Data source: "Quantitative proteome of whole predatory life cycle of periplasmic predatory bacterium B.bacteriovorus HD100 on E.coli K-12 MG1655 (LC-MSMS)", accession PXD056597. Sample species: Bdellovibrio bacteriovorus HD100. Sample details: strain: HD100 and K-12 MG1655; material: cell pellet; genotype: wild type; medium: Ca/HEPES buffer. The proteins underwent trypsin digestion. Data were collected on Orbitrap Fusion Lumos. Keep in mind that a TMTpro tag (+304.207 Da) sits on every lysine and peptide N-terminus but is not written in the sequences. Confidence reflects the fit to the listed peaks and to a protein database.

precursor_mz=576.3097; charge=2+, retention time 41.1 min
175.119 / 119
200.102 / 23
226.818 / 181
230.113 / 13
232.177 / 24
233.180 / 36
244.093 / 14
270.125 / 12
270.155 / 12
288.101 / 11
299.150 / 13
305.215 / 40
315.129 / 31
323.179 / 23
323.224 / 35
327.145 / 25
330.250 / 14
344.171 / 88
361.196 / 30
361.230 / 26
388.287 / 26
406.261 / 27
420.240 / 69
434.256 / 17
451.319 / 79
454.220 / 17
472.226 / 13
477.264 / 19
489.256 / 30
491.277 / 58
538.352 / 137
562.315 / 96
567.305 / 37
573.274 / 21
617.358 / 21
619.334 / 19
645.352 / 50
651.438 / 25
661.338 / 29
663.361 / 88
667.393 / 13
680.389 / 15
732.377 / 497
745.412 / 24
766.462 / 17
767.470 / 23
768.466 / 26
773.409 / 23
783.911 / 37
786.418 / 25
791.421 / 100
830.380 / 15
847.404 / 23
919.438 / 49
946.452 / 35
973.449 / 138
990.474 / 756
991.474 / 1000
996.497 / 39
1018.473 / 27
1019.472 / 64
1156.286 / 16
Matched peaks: 175.119 is y1 | 361.196 is y2 | 489.256 is y3 | 661.338 is y5 | 732.377 is y6 | 420.240 is b1 | 491.277 is b2 | 562.315 is b3 | 663.361 is b4 | 791.421 is b5 | 344.171 is y2-NH3 | 472.226 is y3-NH3 | 573.274 is y4-NH3 | 645.352 is b4-H2O | 773.409 is b5-H2O | 567.305 is p-H2O^2 | 305.215 is intact tag
Possible sequences:
1. DAATQWR: very high
Molecular formula: C44[13C]7H79N13[15N]2O15
Theoretical neutral mass: 1150.6056 Da
Precursor error: -0.6 ppm
Explained intensity: 30%
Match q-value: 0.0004
Source protein: YARHG domain-containing protein (Bd2480, Q6MKC2)
Neutral mass: 1150.605 Da
Residues the ladder does not order: none